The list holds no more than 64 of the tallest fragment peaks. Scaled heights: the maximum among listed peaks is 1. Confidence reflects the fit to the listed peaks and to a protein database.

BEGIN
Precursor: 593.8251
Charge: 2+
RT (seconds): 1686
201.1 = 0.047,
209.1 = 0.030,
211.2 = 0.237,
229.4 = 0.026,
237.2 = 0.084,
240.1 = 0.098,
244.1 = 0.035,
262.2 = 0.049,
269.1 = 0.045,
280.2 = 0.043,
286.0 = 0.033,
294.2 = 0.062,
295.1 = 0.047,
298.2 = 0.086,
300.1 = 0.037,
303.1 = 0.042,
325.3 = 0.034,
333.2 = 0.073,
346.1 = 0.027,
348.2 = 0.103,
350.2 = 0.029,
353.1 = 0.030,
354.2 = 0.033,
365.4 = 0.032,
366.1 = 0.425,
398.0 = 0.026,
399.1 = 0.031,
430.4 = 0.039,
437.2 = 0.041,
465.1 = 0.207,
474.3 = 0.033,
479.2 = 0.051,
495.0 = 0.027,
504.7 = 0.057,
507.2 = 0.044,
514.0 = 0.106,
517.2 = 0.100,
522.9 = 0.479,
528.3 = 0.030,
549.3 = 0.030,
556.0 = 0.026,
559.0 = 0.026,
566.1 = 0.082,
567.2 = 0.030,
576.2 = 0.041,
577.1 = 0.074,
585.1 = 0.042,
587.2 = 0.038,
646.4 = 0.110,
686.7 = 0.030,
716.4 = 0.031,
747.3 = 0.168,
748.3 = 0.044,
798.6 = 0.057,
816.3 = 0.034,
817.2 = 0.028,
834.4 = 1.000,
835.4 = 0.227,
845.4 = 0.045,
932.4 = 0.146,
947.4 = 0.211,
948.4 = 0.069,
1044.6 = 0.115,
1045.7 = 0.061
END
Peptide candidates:
#1 AAPISTQ(deam)TLQR (98%)
Modified residues: deamidation on Q7; Theoretical neutral mass: 1185.6354 Da; Share of listed intensity explained: 48%; Source protein: Adenylosuccinate lyase (purB, P12047); Species: Bacillus subtilis; Precursor neutral mass: 1185.636 Da
Peak labels: b3 (240.1), y2 (303.1), a4 (325.3), b4 (353.1), y4 (517.2), y9 2+ (522.9), y5 (646.4), y6 (747.3), y6 isotope (748.3), y7-H2O (816.3), y7 (834.4), y7 isotope (835.4), y8 (947.4), y8 isotope (948.4), y9 (1044.6), y9 isotope (1045.7)

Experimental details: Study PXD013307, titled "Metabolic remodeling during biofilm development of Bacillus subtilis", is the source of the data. The sample derives from Bacillus subtilis subsp. subtilis NCIB 3610 = ATCC 6051 = DSM 10. Recorded for this sample: strain: NCIB 3610; material: pellicle biofilm cells; time: 28 h. Protease used: trypsin. Fragmentation technique: HCD. The fragment scans are low resolution (about ±0.5 m/z).